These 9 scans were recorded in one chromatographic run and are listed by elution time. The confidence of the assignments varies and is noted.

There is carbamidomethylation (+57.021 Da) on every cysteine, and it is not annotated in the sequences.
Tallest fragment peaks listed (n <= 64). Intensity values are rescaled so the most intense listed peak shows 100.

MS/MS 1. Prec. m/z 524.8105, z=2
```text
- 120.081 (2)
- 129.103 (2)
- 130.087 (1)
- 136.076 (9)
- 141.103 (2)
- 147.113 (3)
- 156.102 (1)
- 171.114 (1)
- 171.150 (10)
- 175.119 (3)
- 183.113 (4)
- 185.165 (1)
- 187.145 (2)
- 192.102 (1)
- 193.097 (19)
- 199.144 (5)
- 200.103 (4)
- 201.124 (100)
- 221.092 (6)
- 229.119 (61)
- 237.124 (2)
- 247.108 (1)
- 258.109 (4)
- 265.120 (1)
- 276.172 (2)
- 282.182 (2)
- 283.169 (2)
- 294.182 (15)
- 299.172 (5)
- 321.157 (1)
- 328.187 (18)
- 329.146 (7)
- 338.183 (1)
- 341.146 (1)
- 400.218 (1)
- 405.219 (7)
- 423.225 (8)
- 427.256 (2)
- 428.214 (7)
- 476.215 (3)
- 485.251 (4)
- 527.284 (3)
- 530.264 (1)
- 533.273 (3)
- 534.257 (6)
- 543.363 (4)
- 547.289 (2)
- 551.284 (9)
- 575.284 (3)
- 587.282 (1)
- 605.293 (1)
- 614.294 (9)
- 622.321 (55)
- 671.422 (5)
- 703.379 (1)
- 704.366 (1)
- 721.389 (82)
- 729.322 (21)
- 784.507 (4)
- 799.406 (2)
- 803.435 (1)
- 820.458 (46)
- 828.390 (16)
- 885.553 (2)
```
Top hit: YTIQAIAIR - favoured, 65%
Explained peaks:
```text
- 120.081 (2) [?]
- 129.103 (2) [?]
- 130.087 (1) [?]
- 136.076 (9) [Y immonium]
- 141.103 (2) [?]
- 147.113 (3) [?]
- 156.102 (1) [?]
- 171.114 (1) [?]
- 171.150 (10) [?]
- 175.119 (3) [y1]
- 183.113 (4) [?]
- 185.165 (1) [?]
- 187.145 (2) [?]
- 192.102 (1) [?]
- 193.097 (19) [?]
- 199.144 (5) [?]
- 200.103 (4) [?]
- 201.124 (100) [?]
- 221.092 (6) [?]
- 229.119 (61) [?]
- 237.124 (2) [a2]
- 247.108 (1) [b2-18]
- 258.109 (4) [?]
- 265.120 (1) [b2]
- 276.172 (2) [?]
- 282.182 (2) [?]
- 283.169 (2) [?]
- 294.182 (15) [?]
- 299.172 (5) [?]
- 321.157 (1) [?]
- 328.187 (18) [?]
- 329.146 (7) [?]
- 338.183 (1) [?]
- 341.146 (1) [?]
- 400.218 (1) [?]
- 405.219 (7) [?]
- 423.225 (8) [?]
- 427.256 (2) [?]
- 428.214 (7) [?]
- 476.215 (3) [?]
- 485.251 (4) [?]
- 527.284 (3) [?]
- 530.264 (1) [?]
- 533.273 (3) [?]
- 534.257 (6) [?]
- 543.363 (4) [y5]
- 547.289 (2) [?]
- 551.284 (9) [?]
- 575.284 (3) [?]
- 587.282 (1) [?]
- 605.293 (1) [?]
- 614.294 (9) [?]
- 622.321 (55) [?]
- 671.422 (5) [y6]
- 703.379 (1) [?]
- 704.366 (1) [?]
- 721.389 (82) [?]
- 729.322 (21) [?]
- 784.507 (4) [y7]
- 799.406 (2) [?]
- 803.435 (1) [?]
- 820.458 (46) [?]
- 828.390 (16) [?]
- 885.553 (2) [y8]
```

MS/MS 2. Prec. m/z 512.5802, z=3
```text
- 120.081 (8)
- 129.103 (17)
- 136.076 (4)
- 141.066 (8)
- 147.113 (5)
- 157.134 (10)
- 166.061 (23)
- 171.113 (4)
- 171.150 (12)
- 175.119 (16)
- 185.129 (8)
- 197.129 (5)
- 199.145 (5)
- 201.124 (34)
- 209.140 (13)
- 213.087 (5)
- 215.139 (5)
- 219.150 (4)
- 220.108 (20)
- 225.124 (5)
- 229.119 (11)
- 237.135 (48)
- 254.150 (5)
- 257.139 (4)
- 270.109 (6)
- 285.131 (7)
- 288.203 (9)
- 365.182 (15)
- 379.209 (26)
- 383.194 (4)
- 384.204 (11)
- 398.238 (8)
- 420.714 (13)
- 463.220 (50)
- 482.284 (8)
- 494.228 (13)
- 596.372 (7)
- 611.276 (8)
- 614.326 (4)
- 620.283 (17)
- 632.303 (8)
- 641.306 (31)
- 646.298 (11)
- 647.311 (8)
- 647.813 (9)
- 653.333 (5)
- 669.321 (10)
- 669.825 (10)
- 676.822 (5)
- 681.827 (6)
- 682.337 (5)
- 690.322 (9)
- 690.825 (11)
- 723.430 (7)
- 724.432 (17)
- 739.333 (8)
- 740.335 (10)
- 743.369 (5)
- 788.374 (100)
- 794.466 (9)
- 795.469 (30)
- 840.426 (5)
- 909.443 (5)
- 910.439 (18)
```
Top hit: no reliable match

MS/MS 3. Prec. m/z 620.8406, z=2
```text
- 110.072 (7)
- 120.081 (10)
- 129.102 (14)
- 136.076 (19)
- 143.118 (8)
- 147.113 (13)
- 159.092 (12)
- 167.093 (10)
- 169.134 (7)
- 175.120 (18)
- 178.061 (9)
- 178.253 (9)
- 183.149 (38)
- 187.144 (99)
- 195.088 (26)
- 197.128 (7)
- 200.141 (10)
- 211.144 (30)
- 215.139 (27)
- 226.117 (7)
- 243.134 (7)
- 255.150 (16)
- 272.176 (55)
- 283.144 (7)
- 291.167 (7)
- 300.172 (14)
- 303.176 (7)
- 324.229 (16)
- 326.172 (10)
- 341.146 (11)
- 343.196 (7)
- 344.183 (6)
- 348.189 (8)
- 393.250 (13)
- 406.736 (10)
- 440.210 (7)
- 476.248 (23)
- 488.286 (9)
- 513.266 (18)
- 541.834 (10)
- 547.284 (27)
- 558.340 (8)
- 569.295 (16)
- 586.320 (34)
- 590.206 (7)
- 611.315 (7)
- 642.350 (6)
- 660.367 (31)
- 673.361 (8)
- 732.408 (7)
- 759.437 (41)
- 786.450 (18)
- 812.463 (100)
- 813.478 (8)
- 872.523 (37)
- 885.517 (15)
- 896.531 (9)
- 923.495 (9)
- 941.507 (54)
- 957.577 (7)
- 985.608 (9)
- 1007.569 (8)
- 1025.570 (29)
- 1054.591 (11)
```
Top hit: WIEPQVELAR - secure, 99%
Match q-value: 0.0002
Explained peaks:
```text
- 110.072 (7) [?]
- 120.081 (10) [?]
- 129.102 (14) [?]
- 136.076 (19) [?]
- 143.118 (8) [?]
- 147.113 (13) [?]
- 159.092 (12) [W immonium]
- 167.093 (10) [?]
- 169.134 (7) [?]
- 175.120 (18) [y1]
- 178.061 (9) [?]
- 178.253 (9) [?]
- 183.149 (38) [?]
- 187.144 (99) [?]
- 195.088 (26) [?]
- 197.128 (7) [?]
- 200.141 (10) [?]
- 211.144 (30) [?]
- 215.139 (27) [?]
- 226.117 (7) [?]
- 243.134 (7) [?]
- 255.150 (16) [?]
- 272.176 (55) [a2]
- 283.144 (7) [?]
- 291.167 (7) [?]
- 300.172 (14) [b2]
- 303.176 (7) [?]
- 324.229 (16) [?]
- 326.172 (10) [?]
- 341.146 (11) [?]
- 343.196 (7) [?]
- 344.183 (6) [?]
- 348.189 (8) [?]
- 393.250 (13) [?]
- 406.736 (10) [y7(2+)]
- 440.210 (7) [?]
- 476.248 (23) [?]
- 488.286 (9) [y4]
- 513.266 (18) [?]
- 541.834 (10) [?]
- 547.284 (27) [?]
- 558.340 (8) [?]
- 569.295 (16) [?]
- 586.320 (34) [?]
- 590.206 (7) [?]
- 611.315 (7) [?]
- 642.350 (6) [?]
- 660.367 (31) [?]
- 673.361 (8) [?]
- 732.408 (7) [?]
- 759.437 (41) [?]
- 786.450 (18) [?]
- 812.463 (100) [y7]
- 813.478 (8) [?]
- 872.523 (37) [?]
- 885.517 (15) [?]
- 896.531 (9) [?]
- 923.495 (9) [y8-18]
- 941.507 (54) [y8]
- 957.577 (7) [?]
- 985.608 (9) [?]
- 1007.569 (8) [?]
- 1025.570 (29) [?]
- 1054.591 (11) [y9]
```

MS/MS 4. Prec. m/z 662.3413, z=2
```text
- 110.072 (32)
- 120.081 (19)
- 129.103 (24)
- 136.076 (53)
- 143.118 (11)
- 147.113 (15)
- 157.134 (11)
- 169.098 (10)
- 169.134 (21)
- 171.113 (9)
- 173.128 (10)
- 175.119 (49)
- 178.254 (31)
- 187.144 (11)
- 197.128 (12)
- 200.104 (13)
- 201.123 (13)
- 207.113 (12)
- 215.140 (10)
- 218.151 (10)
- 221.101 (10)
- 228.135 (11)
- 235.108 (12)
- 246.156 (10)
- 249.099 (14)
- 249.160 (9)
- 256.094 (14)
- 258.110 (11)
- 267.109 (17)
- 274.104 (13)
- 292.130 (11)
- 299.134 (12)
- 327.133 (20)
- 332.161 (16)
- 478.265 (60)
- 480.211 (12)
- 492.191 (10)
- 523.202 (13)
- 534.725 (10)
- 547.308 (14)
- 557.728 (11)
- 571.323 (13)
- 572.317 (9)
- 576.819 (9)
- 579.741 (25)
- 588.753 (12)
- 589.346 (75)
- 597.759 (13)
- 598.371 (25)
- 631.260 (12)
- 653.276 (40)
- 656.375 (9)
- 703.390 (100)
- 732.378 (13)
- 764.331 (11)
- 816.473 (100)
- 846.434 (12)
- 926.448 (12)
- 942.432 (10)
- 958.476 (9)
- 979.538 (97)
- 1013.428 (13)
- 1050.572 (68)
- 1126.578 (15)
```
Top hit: GN[+0.9840]TAYINPVFAR - secure, 98%
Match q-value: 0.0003
Explained peaks:
```text
- 110.072 (32) [?]
- 120.081 (19) [F immonium]
- 129.103 (24) [?]
- 136.076 (53) [Y immonium]
- 143.118 (11) [?]
- 147.113 (15) [?]
- 157.134 (11) [?]
- 169.098 (10) [?]
- 169.134 (21) [internal PV-28]
- 171.113 (9) [?]
- 173.128 (10) [?]
- 175.119 (49) [y1]
- 178.254 (31) [?]
- 187.144 (11) [?]
- 197.128 (12) [internal PV]
- 200.104 (13) [?]
- 201.123 (13) [?]
- 207.113 (12) [internal AY-28]
- 215.140 (10) [?]
- 218.151 (10) [?]
- 221.101 (10) [?]
- 228.135 (11) [internal IN]
- 235.108 (12) [internal AY]
- 246.156 (10) [y2]
- 249.099 (14) [?]
- 249.160 (9) [?]
- 256.094 (14) [b3-18]
- 258.110 (11) [?]
- 267.109 (17) [?]
- 274.104 (13) [b3]
- 292.130 (11) [?]
- 299.134 (12) [?]
- 327.133 (20) [b4-18]
- 332.161 (16) [?]
- 478.265 (60) [?]
- 480.211 (12) [?]
- 492.191 (10) [?]
- 523.202 (13) [?]
- 534.725 (10) [?]
- 547.308 (14) [?]
- 557.728 (11) [?]
- 571.323 (13) [?]
- 572.317 (9) [y5-17]
- 576.819 (9) [?]
- 579.741 (25) [?]
- 588.753 (12) [?]
- 589.346 (75) [y5]
- 597.759 (13) [?]
- 598.371 (25) [?]
- 631.260 (12) [?]
- 653.276 (40) [?]
- 656.375 (9) [?]
- 703.390 (100) [y6]
- 732.378 (13) [?]
- 764.331 (11) [?]
- 816.473 (100) [y7]
- 846.434 (12) [?]
- 926.448 (12) [?]
- 942.432 (10) [?]
- 958.476 (9) [?]
- 979.538 (97) [y8]
- 1013.428 (13) [?]
- 1050.572 (68) [y9]
- 1126.578 (15) [?]
```

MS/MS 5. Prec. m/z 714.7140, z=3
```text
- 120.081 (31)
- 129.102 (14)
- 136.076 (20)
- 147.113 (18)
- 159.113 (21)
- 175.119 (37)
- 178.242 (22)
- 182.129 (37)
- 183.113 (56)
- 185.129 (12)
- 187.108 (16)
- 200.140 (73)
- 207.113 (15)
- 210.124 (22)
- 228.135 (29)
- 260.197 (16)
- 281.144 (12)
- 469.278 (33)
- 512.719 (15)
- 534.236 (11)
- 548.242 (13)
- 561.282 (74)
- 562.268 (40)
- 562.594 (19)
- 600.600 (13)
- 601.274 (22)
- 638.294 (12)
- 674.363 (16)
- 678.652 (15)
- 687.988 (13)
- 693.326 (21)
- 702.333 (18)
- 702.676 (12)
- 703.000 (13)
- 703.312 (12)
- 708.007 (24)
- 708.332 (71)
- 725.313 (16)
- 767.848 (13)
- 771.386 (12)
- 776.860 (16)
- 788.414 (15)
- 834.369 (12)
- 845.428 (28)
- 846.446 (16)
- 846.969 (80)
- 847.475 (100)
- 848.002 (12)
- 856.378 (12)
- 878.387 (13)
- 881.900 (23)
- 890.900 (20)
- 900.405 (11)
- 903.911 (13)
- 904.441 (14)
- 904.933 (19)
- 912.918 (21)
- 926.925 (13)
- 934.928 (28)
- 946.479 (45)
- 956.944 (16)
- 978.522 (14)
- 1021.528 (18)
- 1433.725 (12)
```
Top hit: VSFDPNLRPELLNEQEIK isolated at M+1 - favoured, 65%
Explained peaks:
```text
- 120.081 (31) [F immonium]
- 129.102 (14) [y1-18]
- 136.076 (20) [?]
- 147.113 (18) [y1]
- 159.113 (21) [a2]
- 175.119 (37) [?]
- 178.242 (22) [?]
- 182.129 (37) [?]
- 183.113 (56) [?]
- 185.129 (12) [?]
- 187.108 (16) [b2]
- 200.140 (73) [?]
- 207.113 (15) [?]
- 210.124 (22) [?]
- 228.135 (29) [?]
- 260.197 (16) [y2]
- 281.144 (12) [?]
- 469.278 (33) [?]
- 512.719 (15) [?]
- 534.236 (11) [?]
- 548.242 (13) [?]
- 561.282 (74) [?]
- 562.268 (40) [?]
- 562.594 (19) [?]
- 600.600 (13) [?]
- 601.274 (22) [?]
- 638.294 (12) [?]
- 674.363 (16) [?]
- 678.652 (15) [?]
- 687.988 (13) [?]
- 693.326 (21) [?]
- 702.333 (18) [?]
- 702.676 (12) [?]
- 703.000 (13) [?]
- 703.312 (12) [?]
- 708.007 (24) [?]
- 708.332 (71) [?]
- 725.313 (16) [?]
- 767.848 (13) [?]
- 771.386 (12) [?]
- 776.860 (16) [?]
- 788.414 (15) [?]
- 834.369 (12) [?]
- 845.428 (28) [?]
- 846.446 (16) [?]
- 846.969 (80) [y14(2+)]
- 847.475 (100) [y14(2+) isotope]
- 848.002 (12) [?]
- 856.378 (12) [?]
- 878.387 (13) [?]
- 881.900 (23) [?]
- 890.900 (20) [?]
- 900.405 (11) [?]
- 903.911 (13) [?]
- 904.441 (14) [?]
- 904.933 (19) [?]
- 912.918 (21) [?]
- 926.925 (13) [?]
- 934.928 (28) [?]
- 946.479 (45) [?]
- 956.944 (16) [?]
- 978.522 (14) [?]
- 1021.528 (18) [y17(2+)]
- 1433.725 (12) [?]
```

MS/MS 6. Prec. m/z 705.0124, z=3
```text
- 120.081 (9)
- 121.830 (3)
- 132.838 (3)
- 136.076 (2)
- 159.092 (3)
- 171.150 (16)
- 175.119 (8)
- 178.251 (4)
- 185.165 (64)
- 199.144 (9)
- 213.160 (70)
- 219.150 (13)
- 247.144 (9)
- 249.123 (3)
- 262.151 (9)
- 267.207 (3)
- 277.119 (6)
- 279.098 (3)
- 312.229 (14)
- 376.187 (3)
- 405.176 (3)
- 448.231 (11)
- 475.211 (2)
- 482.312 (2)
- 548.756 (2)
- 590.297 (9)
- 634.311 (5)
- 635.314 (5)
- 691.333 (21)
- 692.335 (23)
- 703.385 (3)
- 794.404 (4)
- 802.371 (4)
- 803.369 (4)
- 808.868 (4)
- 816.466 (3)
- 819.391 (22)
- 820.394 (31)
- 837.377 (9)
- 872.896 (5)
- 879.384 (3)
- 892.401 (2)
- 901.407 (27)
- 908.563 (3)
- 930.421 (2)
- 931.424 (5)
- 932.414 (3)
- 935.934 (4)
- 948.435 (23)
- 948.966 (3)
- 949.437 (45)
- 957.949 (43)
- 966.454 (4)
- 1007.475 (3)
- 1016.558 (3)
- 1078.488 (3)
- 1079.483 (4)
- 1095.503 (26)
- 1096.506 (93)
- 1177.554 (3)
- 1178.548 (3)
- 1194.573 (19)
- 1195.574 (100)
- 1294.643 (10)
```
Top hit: VVLGAGPTAVEMGDETELFR + a sodium ion in place of a proton (+21.982 Da) (site open) - probable, 90%
Protein match: Corrinoid/iron-sulfur protein large subunit (acsC, Q07340); Location: 64-83
Explained peaks:
```text
- 120.081 (9) [F immonium]
- 121.830 (3) [?]
- 132.838 (3) [?]
- 136.076 (2) [?]
- 159.092 (3) [?]
- 171.150 (16) [a2]
- 175.119 (8) [y1]
- 178.251 (4) [?]
- 185.165 (64) [?]
- 199.144 (9) [b2]
- 213.160 (70) [?]
- 219.150 (13) [?]
- 247.144 (9) [?]
- 249.123 (3) [?]
- 262.151 (9) [?]
- 267.207 (3) [?]
- 277.119 (6) [?]
- 279.098 (3) [?]
- 312.229 (14) [b3]
- 376.187 (3) [?]
- 405.176 (3) [?]
- 448.231 (11) [?]
- 475.211 (2) [?]
- 482.312 (2) [?]
- 548.756 (2) [?]
- 590.297 (9) [?]
- 634.311 (5) [?]
- 635.314 (5) [?]
- 691.333 (21) [?]
- 692.335 (23) [?]
- 703.385 (3) [?]
- 794.404 (4) [y6]
- 802.371 (4) [?]
- 803.369 (4) [?]
- 808.868 (4) [y14(2+)]
- 816.466 (3) [?]
- 819.391 (22) [?]
- 820.394 (31) [?]
- 837.377 (9) [y15(2+)]
- 872.896 (5) [y16(2+)]
- 879.384 (3) [?]
- 892.401 (2) [y7-17]
- 901.407 (27) [y17(2+)]
- 908.563 (3) [?]
- 930.421 (2) [?]
- 931.424 (5) [?]
- 932.414 (3) [?]
- 935.934 (4) [?]
- 948.435 (23) [?]
- 948.966 (3) [?]
- 949.437 (45) [?]
- 957.949 (43) [y18(2+)]
- 966.454 (4) [y8]
- 1007.475 (3) [y19(2+)]
- 1016.558 (3) [?]
- 1078.488 (3) [?]
- 1079.483 (4) [y9-18]
- 1095.503 (26) [?]
- 1096.506 (93) [?]
- 1177.554 (3) [?]
- 1178.548 (3) [?]
- 1194.573 (19) [?]
- 1195.574 (100) [?]
- 1294.643 (10) [?]
```

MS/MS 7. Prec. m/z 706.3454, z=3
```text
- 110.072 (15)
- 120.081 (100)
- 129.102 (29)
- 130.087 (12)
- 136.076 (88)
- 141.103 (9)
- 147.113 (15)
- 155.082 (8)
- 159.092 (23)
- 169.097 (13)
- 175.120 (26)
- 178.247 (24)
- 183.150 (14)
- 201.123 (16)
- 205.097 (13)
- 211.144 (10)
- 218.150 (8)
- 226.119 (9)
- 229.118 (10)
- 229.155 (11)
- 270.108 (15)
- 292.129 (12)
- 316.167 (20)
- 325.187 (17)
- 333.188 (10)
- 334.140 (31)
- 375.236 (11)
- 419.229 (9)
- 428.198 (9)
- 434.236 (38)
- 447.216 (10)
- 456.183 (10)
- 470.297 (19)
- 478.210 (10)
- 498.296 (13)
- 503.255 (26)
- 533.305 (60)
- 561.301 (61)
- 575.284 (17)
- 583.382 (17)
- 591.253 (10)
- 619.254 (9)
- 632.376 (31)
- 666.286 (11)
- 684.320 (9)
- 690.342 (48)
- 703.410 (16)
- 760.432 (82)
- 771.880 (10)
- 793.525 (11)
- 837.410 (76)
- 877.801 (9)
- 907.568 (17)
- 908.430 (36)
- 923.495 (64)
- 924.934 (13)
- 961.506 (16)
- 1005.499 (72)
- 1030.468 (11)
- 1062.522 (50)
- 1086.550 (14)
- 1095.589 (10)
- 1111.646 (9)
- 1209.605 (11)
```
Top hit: FADIQPGDWYYGAVVTASR isolated at M+1 - secure, 99%
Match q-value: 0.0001
Explained peaks:
```text
- 110.072 (15) [?]
- 120.081 (100) [F immonium]
- 129.102 (29) [?]
- 130.087 (12) [?]
- 136.076 (88) [Y immonium]
- 141.103 (9) [?]
- 147.113 (15) [?]
- 155.082 (8) [internal PG]
- 159.092 (23) [W immonium]
- 169.097 (13) [?]
- 175.120 (26) [y1]
- 178.247 (24) [?]
- 183.150 (14) [?]
- 201.123 (16) [internal VT]
- 205.097 (13) [?]
- 211.144 (10) [?]
- 218.150 (8) [?]
- 226.119 (9) [internal QP]
- 229.118 (10) [internal DI]
- 229.155 (11) [?]
- 270.108 (15) [internal PGD]
- 292.129 (12) [internal YGA]
- 316.167 (20) [?]
- 325.187 (17) [?]
- 333.188 (10) [y3]
- 334.140 (31) [b3]
- 375.236 (11) [?]
- 419.229 (9) [?]
- 428.198 (9) [?]
- 434.236 (38) [y4]
- 447.216 (10) [?]
- 456.183 (10) [?]
- 470.297 (19) [?]
- 478.210 (10) [?]
- 498.296 (13) [?]
- 503.255 (26) [?]
- 533.305 (60) [y5]
- 561.301 (61) [?]
- 575.284 (17) [b5]
- 583.382 (17) [?]
- 591.253 (10) [?]
- 619.254 (9) [internal PGDWY]
- 632.376 (31) [y6]
- 666.286 (11) [?]
- 684.320 (9) [?]
- 690.342 (48) [?]
- 703.410 (16) [y7]
- 760.432 (82) [y8]
- 771.880 (10) [?]
- 793.525 (11) [?]
- 837.410 (76) [?]
- 877.801 (9) [?]
- 907.568 (17) [?]
- 908.430 (36) [?]
- 923.495 (64) [y9]
- 924.934 (13) [?]
- 961.506 (16) [?]
- 1005.499 (72) [?]
- 1030.468 (11) [b9]
- 1062.522 (50) [?]
- 1086.550 (14) [y10]
- 1095.589 (10) [?]
- 1111.646 (9) [?]
- 1209.605 (11) [?]
```

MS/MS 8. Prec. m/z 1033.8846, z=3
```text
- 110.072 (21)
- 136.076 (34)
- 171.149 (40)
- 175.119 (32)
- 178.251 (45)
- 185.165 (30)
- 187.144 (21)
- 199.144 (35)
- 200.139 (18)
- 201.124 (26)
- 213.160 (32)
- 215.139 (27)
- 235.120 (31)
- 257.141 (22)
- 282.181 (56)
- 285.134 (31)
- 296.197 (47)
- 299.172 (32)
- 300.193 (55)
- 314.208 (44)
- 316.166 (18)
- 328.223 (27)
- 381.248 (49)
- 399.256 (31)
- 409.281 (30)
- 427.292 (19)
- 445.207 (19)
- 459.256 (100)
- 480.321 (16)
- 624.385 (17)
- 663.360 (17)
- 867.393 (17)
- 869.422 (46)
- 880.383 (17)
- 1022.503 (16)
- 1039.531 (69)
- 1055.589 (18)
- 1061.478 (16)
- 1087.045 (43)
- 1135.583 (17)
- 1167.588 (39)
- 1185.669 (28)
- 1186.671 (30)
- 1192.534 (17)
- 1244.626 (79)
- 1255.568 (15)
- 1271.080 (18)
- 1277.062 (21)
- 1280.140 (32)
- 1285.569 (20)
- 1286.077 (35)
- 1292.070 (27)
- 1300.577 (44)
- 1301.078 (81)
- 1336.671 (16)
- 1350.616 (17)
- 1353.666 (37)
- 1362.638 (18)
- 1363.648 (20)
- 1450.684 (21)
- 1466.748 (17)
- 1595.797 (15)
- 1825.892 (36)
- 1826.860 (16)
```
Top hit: LVTLLAPFAPHITEELWQGLGGQESVHR isolated at M+1 - secure, 99%
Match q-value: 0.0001
Explained peaks:
```text
- 110.072 (21) [H immonium]
- 136.076 (34) [?]
- 171.149 (40) [?]
- 175.119 (32) [y1]
- 178.251 (45) [?]
- 185.165 (30) [a2]
- 187.144 (21) [?]
- 199.144 (35) [?]
- 200.139 (18) [?]
- 201.124 (26) [?]
- 213.160 (32) [b2]
- 215.139 (27) [?]
- 235.120 (31) [?]
- 257.141 (22) [?]
- 282.181 (56) [internal LAP]
- 285.134 (31) [?]
- 296.197 (47) [b3-18]
- 299.172 (32) [internal QGL]
- 300.193 (55) [?]
- 314.208 (44) [b3]
- 316.166 (18) [internal APF]
- 328.223 (27) [internal TLL]
- 381.248 (49) [?]
- 399.256 (31) [?]
- 409.281 (30) [b4-18]
- 427.292 (19) [b4]
- 445.207 (19) [?]
- 459.256 (100) [?]
- 480.321 (16) [?]
- 624.385 (17) [?]
- 663.360 (17) [internal PFAPHI]
- 867.393 (17) [?]
- 869.422 (46) [y8]
- 880.383 (17) [?]
- 1022.503 (16) [y10-17]
- 1039.531 (69) [y10]
- 1055.589 (18) [?]
- 1061.478 (16) [?]
- 1087.045 (43) [y19(2+)]
- 1135.583 (17) [?]
- 1167.588 (39) [y11]
- 1185.669 (28) [?]
- 1186.671 (30) [?]
- 1192.534 (17) [?]
- 1244.626 (79) [y22(2+)]
- 1255.568 (15) [?]
- 1271.080 (18) [?]
- 1277.062 (21) [?]
- 1280.140 (32) [y23(2+)]
- 1285.569 (20) [?]
- 1286.077 (35) [?]
- 1292.070 (27) [?]
- 1300.577 (44) [?]
- 1301.078 (81) [?]
- 1336.671 (16) [?]
- 1350.616 (17) [?]
- 1353.666 (37) [y12]
- 1362.638 (18) [?]
- 1363.648 (20) [?]
- 1450.684 (21) [?]
- 1466.748 (17) [y13]
- 1595.797 (15) [y14]
- 1825.892 (36) [y16]
- 1826.860 (16) [?]
```

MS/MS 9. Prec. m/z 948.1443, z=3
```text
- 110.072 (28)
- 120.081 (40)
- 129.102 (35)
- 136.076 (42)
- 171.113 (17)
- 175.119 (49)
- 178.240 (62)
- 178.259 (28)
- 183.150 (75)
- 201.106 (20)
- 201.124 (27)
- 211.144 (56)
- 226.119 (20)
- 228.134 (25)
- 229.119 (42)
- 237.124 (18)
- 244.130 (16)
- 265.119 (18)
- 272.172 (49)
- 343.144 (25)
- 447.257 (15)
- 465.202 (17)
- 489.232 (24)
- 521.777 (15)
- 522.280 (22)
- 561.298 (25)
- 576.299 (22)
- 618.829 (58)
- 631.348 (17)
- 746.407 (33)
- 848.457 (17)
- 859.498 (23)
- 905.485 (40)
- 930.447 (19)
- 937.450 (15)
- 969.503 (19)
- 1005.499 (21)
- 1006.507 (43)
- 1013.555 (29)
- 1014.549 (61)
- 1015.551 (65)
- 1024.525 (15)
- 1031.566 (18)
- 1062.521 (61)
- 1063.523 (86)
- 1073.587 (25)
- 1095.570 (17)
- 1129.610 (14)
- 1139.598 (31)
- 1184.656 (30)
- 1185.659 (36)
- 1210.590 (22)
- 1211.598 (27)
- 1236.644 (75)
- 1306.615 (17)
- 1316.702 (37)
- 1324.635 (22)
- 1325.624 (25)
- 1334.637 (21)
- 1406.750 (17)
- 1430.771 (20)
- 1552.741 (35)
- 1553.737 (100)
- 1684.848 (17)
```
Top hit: DKFGFLLDAFEYGTPPHGGIAFGLDR isolated at M+2 - probable, 90%
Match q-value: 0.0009
Explained peaks:
```text
- 110.072 (28) [H immonium]
- 120.081 (40) [F immonium]
- 129.102 (35) [?]
- 136.076 (42) [Y immonium]
- 171.113 (17) [?]
- 175.119 (49) [y1]
- 178.240 (62) [?]
- 178.259 (28) [?]
- 183.150 (75) [?]
- 201.106 (20) [?]
- 201.124 (27) [?]
- 211.144 (56) [?]
- 226.119 (20) [b2-18]
- 228.134 (25) [internal GGI]
- 229.119 (42) [?]
- 237.124 (18) [?]
- 244.130 (16) [b2]
- 265.119 (18) [?]
- 272.172 (49) [?]
- 343.144 (25) [?]
- 447.257 (15) [?]
- 465.202 (17) [?]
- 489.232 (24) [?]
- 521.777 (15) [y10(2+)]
- 522.280 (22) [y10(2+) isotope]
- 561.298 (25) [y11-18(2+)]
- 576.299 (22) [?]
- 618.829 (58) [y12(2+)]
- 631.348 (17) [?]
- 746.407 (33) [?]
- 848.457 (17) [y8]
- 859.498 (23) [?]
- 905.485 (40) [y9]
- 930.447 (19) [?]
- 937.450 (15) [?]
- 969.503 (19) [?]
- 1005.499 (21) [?]
- 1006.507 (43) [?]
- 1013.555 (29) [?]
- 1014.549 (61) [?]
- 1015.551 (65) [?]
- 1024.525 (15) [y10-18]
- 1031.566 (18) [?]
- 1062.521 (61) [?]
- 1063.523 (86) [?]
- 1073.587 (25) [?]
- 1095.570 (17) [?]
- 1129.610 (14) [?]
- 1139.598 (31) [y11]
- 1184.656 (30) [?]
- 1185.659 (36) [?]
- 1210.590 (22) [b23-18(2+)]
- 1211.598 (27) [?]
- 1236.644 (75) [y12]
- 1306.615 (17) [?]
- 1316.702 (37) [?]
- 1324.635 (22) [b25-18(2+)]
- 1325.624 (25) [?]
- 1334.637 (21) [?]
- 1406.750 (17) [?]
- 1430.771 (20) [?]
- 1552.741 (35) [?]
- 1553.737 (100) [?]
- 1684.848 (17) [?]
```

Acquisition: Species of origin: Moorella thermoacetica ATCC 39073. Conditions of this sample: strain: ATCC 39073. Digestion: trypsin. Fragmentation by HCD; spectra measured on Orbitrap Fusion Lumos.